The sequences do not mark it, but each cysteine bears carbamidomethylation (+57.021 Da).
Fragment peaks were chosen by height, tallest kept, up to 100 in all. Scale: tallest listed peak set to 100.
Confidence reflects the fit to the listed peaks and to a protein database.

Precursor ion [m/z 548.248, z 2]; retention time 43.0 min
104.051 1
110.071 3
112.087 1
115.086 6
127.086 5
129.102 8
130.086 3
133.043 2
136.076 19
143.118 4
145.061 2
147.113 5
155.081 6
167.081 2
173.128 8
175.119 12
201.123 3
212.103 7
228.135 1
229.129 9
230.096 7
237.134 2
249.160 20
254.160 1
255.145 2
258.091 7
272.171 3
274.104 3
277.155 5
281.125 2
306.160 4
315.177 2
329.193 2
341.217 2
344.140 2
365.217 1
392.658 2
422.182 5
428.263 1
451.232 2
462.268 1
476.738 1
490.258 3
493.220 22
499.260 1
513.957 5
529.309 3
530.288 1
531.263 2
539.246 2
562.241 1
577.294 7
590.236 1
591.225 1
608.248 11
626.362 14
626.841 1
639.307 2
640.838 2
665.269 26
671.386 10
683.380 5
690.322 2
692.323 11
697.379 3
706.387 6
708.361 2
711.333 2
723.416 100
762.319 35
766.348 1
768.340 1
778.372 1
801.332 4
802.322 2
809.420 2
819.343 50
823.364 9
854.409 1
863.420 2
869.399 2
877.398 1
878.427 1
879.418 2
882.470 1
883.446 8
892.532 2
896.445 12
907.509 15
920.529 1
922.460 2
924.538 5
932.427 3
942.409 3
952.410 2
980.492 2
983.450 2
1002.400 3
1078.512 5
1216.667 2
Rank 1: YLGPGN[Deamidated]ASCR
How sure: almost certain, 99%
Mods: deamidation on N6
Calculated monoisotopic mass: 1094.4815 Da
Explained intensity: 38%
Bonds covered: 8 of 9
From protein: Phospholipase A2-like domain-containing protein (g.30743, A0A1B6FSI9)
Location: 88-97
Order not shown by the fragments: S8-C9
Peaks accounted for:
175.119: y1
422.182: y3
493.220: y4
608.248: y5
665.269: y6
762.319: y7
819.343: y8
932.427: y9
277.155: b2
590.236: y5-H2O
591.225: y5-NH3
801.332: y8-H2O
802.322: y8-NH3
249.160: a2
539.246: p-H2O 2+
212.103: int. GPG
274.104: int. N[Deamidated]AS
112.087: Imm-R-NH3
133.043: Imm-C(cam)
136.076: Imm-Y

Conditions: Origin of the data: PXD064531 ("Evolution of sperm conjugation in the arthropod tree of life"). Experimental condition: organism: Cuerna striata; material: spermatostyles (pooled from several males); extract: SDS-PAGE gel slice, in-gel tryptic digest; fraction: gel slice 2. Digest: trypsin. Spectrometer: Orbitrap Fusion Lumos.